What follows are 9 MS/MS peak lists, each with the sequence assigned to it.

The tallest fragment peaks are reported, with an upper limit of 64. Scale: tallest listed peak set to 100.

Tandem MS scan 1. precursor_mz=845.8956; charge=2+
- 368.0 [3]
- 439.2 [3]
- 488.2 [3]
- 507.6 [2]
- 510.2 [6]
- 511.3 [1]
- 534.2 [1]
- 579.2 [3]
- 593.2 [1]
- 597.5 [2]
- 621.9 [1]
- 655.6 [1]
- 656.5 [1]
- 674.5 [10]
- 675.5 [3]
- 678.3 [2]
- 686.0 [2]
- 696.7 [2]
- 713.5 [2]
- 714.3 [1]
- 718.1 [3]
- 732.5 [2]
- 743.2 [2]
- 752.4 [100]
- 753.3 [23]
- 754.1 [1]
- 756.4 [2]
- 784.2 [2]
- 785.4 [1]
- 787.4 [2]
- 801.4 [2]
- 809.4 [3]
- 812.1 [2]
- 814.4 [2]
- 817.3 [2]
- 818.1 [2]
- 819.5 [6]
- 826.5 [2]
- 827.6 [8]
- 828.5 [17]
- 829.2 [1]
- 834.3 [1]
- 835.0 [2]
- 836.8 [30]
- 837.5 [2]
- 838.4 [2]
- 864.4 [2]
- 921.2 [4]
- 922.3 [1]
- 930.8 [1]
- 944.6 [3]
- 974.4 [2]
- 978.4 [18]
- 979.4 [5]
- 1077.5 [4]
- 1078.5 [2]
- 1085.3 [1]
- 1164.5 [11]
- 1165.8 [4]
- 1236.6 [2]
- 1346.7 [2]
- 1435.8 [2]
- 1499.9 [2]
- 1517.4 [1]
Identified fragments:
| m/z | ion |
|---|---|
| 978.4 | y9 |
| 1077.5 | y10 |
| 1164.5 | y11 |
| 718.1 | y14^2 |
| 713.5 | b7 |
| 827.6 | b9 |
| 368.0 | b3-NH3 |
| 439.2 | b4-NH3 |
| 510.2 | b5-NH3 |
| 752.4 | b8-H2O |
| 809.4 | b9-H2O |
| 836.8 | precursor-H2O^2 |
| 511.3 | b5-NH3 M+1 |
| 753.3 | b8-H2O M+1 |
| 979.4 | y9 M+1 |
| 1078.5 | y10 M+1 |
Best candidate: QQQAASVGGNEM(+15.99)EAVR
How sure: probable
Other possibilities: nothing close

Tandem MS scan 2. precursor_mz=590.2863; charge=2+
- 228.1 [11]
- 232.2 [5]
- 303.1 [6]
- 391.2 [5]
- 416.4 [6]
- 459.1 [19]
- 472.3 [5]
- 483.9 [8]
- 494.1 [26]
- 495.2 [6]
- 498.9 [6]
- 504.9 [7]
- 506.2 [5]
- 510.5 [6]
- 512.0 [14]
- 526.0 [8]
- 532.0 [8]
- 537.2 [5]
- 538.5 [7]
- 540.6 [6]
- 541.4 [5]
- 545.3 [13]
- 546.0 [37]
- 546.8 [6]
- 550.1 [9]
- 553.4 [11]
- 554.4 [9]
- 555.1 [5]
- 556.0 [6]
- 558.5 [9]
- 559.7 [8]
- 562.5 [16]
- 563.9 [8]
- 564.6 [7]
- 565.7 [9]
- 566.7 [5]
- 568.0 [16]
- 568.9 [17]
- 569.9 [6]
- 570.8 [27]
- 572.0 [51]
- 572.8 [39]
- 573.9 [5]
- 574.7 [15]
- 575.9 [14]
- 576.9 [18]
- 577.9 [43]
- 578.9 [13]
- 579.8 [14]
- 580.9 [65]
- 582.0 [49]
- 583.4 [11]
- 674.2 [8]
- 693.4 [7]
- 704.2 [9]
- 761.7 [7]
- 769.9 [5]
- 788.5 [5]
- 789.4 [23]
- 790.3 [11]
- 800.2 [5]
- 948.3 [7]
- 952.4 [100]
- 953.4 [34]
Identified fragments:
| m/z | ion |
|---|---|
| 232.2 | y2 |
| 303.1 | y3 |
| 416.4 | y4 |
| 545.3 | y5 |
| 674.2 | y6 |
| 789.4 | y7 |
| 952.4 | y8 |
| 228.1 | b2 |
| 391.2 | b3 |
| 506.2 | b4 |
| 948.3 | b8 |
| 580.9 | precursor-H2O^2 |
| 790.3 | y7 M+1 |
| 953.4 | y8 M+1 |
Best candidate: VQYDEELAGR
How sure: secure
Other possibilities: nothing close

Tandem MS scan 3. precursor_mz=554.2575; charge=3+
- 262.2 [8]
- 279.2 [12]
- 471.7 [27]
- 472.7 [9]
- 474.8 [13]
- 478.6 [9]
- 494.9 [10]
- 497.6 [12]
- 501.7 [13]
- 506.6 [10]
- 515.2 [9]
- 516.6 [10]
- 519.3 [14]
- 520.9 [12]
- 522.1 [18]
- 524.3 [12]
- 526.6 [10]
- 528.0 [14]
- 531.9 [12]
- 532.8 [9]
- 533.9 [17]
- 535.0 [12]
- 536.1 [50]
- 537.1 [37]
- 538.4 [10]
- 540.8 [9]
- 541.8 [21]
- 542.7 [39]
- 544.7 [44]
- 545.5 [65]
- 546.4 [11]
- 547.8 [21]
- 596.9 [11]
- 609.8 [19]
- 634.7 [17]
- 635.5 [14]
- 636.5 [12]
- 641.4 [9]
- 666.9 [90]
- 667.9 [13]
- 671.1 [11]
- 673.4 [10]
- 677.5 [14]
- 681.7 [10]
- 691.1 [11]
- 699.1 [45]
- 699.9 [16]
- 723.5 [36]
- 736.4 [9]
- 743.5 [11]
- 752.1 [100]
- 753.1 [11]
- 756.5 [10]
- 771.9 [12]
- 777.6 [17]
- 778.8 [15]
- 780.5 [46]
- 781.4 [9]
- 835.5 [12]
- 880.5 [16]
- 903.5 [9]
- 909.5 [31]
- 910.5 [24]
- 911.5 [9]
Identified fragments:
| m/z | ion |
|---|---|
| 641.4 | y5 |
| 756.5 | y6 |
| 903.5 | y7 |
| 609.8 | y10^2 |
| 666.9 | y11^2 |
| 723.5 | y12^2 |
| 752.1 | y13^2 |
| 780.5 | y14^2 |
Best candidate: TGGLNDTVFDVDHDR
How sure: secure
Other possibilities: nothing close

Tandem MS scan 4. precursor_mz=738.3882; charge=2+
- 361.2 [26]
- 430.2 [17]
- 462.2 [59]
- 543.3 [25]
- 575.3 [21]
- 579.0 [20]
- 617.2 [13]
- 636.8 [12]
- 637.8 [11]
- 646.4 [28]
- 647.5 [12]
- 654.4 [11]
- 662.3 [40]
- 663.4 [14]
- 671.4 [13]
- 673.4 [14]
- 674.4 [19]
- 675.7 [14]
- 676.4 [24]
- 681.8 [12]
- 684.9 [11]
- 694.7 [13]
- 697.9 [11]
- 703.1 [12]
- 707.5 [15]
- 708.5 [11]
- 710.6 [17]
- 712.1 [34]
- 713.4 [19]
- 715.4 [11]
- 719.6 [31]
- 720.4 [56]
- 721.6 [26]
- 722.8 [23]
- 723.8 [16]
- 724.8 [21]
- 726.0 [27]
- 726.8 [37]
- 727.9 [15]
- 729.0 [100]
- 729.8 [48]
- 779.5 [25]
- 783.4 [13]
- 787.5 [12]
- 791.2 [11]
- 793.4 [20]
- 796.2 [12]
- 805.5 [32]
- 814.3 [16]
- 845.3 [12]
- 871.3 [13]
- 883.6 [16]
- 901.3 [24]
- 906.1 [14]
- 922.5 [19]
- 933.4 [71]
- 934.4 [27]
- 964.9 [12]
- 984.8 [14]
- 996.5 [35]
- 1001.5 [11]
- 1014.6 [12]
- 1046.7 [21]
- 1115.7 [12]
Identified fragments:
| m/z | ion |
|---|---|
| 361.2 | y2 |
| 462.2 | y3 |
| 575.3 | y4 |
| 676.4 | y5 |
| 805.5 | y6 |
| 933.4 | y7 |
| 1046.7 | y8 |
| 646.4 | y10^2 |
| 430.2 | b4 |
| 543.3 | b5 |
| 671.4 | b6 |
| 1014.6 | b9 |
| 1115.7 | b10 |
| 996.5 | b9-H2O |
| 729.0 | precursor-H2O^2 |
| 934.4 | y7 M+1 |
Best candidate: ALNMLQETITWR
How sure: secure
Other possibilities: nothing close

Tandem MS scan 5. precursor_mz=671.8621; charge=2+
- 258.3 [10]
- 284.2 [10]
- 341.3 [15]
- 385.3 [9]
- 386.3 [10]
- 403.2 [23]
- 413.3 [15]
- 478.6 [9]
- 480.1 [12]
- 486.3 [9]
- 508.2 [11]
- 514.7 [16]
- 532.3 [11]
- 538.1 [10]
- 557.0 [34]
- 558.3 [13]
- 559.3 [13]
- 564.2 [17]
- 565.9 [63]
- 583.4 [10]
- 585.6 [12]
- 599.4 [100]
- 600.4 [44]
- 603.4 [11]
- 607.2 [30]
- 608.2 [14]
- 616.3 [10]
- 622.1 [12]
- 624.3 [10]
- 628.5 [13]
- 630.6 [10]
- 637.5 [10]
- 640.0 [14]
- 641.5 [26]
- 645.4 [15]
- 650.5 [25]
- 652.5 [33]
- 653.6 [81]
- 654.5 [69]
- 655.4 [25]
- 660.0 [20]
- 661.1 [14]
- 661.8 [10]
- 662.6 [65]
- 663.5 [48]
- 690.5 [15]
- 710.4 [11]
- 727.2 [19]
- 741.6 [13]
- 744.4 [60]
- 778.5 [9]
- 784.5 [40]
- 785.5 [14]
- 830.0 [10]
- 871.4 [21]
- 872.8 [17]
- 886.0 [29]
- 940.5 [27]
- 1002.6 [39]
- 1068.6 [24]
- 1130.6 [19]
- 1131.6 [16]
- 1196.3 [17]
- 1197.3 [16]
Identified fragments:
| m/z | ion |
|---|---|
| 403.2 | y3 |
| 599.4 | y5 |
| 784.5 | y7 |
| 871.4 | y8 |
| 1002.6 | y9 |
| 1130.6 | y10 |
| 565.9 | y10^2 |
| 341.3 | b3 |
| 559.3 | b5 |
| 616.3 | b6 |
| 744.4 | b7 |
| 940.5 | b9 |
| 1068.6 | b10 |
| 385.3 | y3-H2O |
| 710.4 | y6-NH3 |
| 662.6 | precursor-H2O^2 |
| 600.4 | y5 M+1 |
| 785.5 | y7 M+1 |
| 1131.6 | y10 M+1 |
Best candidate: LVQMSGQPVQQK
How sure: secure
Other possibilities: nothing close

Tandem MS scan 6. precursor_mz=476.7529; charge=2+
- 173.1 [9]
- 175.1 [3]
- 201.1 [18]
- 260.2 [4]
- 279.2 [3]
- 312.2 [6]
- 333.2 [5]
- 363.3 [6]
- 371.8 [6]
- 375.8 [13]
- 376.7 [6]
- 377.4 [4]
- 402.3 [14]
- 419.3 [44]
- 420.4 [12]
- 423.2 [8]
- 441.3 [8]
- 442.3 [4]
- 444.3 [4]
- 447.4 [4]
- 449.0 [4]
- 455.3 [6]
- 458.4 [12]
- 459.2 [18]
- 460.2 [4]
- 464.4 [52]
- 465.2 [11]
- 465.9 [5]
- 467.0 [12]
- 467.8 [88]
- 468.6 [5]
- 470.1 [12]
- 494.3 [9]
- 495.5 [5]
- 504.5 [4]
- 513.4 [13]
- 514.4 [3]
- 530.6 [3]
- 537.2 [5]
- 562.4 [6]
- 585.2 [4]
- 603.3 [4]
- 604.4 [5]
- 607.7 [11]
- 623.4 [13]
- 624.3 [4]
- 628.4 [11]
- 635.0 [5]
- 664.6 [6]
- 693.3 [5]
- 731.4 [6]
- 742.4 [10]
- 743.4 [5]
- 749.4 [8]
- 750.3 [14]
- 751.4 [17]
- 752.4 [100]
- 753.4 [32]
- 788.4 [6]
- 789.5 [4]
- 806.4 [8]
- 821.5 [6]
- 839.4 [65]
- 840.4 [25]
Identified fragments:
| m/z | ion |
|---|---|
| 260.2 | y2 |
| 423.2 | y3 |
| 494.3 | y4 |
| 623.4 | y5 |
| 752.4 | y6 |
| 839.4 | y7 |
| 201.1 | b2 |
| 459.2 | b4 |
| 693.3 | b6 |
| 806.4 | b7 |
| 788.4 | b7-H2O |
| 173.1 | a2 |
| 467.8 | precursor-H2O^2 |
| 460.2 | b4 M+1 |
| 624.3 | y5 M+1 |
| 753.4 | y6 M+1 |
| 789.5 | b7-H2O M+1 |
| 840.4 | y7 M+1 |
Best candidate: ISEEAYIK
How sure: secure
Other possibilities: nothing close

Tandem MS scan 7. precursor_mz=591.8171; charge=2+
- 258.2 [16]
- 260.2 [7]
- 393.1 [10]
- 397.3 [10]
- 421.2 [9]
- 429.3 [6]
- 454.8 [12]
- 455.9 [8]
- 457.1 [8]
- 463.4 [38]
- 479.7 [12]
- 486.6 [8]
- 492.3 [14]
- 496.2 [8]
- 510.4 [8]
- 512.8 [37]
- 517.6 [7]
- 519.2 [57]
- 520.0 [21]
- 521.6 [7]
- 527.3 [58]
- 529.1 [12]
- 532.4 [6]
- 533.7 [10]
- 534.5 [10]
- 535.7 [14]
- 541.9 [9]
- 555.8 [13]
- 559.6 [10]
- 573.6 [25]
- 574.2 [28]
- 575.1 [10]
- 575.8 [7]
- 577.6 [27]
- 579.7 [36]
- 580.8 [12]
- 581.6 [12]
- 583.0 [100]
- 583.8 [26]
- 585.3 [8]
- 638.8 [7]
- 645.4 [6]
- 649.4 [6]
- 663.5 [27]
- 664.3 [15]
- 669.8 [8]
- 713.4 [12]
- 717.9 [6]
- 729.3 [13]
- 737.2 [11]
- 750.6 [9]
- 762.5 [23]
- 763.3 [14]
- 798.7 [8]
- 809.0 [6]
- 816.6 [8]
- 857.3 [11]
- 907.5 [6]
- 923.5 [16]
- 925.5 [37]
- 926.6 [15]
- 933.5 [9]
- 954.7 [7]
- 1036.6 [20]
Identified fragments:
| m/z | ion |
|---|---|
| 260.2 | y2 |
| 397.3 | y3 |
| 663.5 | y5 |
| 762.5 | y6 |
| 925.5 | y7 |
| 463.4 | y7^2 |
| 512.8 | y8^2 |
| 258.2 | b3 |
| 421.2 | b4 |
| 649.4 | b6 |
| 923.5 | b8 |
| 1036.6 | b9 |
| 645.4 | y5-H2O |
| 907.5 | y7-H2O |
| 532.4 | y9-H2O^2 |
| 492.3 | a5 |
| 583.0 | precursor-H2O^2 |
| 664.3 | y5 M+1 |
| 763.3 | y6 M+1 |
| 926.6 | y7 M+1 |
Best candidate: TGVYVEHHLK
How sure: secure
Other possibilities: nothing close

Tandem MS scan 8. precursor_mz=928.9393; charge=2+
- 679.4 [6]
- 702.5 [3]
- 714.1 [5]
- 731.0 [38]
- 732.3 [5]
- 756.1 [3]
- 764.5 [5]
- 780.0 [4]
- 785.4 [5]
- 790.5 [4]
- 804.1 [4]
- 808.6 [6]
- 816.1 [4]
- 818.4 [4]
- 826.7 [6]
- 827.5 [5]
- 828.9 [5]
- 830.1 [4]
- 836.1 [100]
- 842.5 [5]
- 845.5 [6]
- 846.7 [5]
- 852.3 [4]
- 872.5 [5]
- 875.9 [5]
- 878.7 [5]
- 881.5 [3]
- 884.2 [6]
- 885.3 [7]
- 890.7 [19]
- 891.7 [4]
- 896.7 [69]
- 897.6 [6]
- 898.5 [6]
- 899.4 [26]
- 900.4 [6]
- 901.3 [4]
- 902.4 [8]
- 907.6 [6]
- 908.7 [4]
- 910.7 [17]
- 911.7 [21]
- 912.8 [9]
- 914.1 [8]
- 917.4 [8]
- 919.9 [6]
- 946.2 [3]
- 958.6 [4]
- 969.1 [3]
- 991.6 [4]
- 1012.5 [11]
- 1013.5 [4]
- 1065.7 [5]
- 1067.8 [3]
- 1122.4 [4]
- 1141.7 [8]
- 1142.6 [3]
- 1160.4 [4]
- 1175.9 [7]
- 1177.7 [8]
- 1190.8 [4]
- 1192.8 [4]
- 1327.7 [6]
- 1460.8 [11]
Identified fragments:
| m/z | ion |
|---|---|
| 679.4 | y6 |
| 842.5 | y7 |
| 899.4 | y8 |
| 1012.5 | y9 |
| 1141.7 | y10 |
| 1327.7 | y11 |
| 845.5 | b7 |
| 958.6 | b8 |
| 881.5 | y8-H2O |
| 900.4 | y8 M+1 |
| 1013.5 | y9 M+1 |
| 1142.6 | y10 M+1 |
Best candidate: LLTSDWEIGYNAMTDK
How sure: probable
Other possibilities: nothing close

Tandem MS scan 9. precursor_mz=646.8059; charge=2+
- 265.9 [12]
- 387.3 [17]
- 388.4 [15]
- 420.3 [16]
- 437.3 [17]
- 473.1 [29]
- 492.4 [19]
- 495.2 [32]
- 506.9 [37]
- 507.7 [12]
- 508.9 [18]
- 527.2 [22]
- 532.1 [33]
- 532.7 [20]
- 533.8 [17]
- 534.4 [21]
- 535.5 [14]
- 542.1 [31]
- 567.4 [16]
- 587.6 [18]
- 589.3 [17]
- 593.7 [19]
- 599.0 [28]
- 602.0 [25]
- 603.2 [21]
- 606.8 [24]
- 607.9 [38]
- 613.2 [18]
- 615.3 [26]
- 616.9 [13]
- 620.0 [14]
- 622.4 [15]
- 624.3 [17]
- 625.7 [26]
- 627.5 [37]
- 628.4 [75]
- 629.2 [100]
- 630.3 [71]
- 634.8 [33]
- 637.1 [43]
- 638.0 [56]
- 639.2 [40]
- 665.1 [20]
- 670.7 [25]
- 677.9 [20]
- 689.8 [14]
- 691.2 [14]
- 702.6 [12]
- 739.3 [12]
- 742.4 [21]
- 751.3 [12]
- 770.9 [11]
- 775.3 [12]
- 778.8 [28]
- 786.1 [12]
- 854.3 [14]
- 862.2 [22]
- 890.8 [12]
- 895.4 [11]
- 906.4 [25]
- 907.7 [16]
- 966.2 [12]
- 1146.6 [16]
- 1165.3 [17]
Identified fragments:
| m/z | ion |
|---|---|
| 492.4 | y4 |
| 906.4 | y8 |
| 387.3 | b3 |
| 615.3 | b5 |
| 1146.6 | b10 |
| 638.0 | precursor-H2O^2 |
Best candidate: KEEPMSVDTEK
How sure: probable
Other possibilities: nothing close

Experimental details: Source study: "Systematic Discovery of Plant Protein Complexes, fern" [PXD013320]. The sample derives from Ceratopteris richardii. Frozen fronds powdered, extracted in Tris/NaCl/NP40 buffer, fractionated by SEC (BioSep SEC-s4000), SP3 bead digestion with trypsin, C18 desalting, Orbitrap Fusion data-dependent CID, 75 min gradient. Protease: trypsin. MS used: Orbitrap Fusion. Low-resolution MS/MS; allow 0.5 m/z on fragment masses.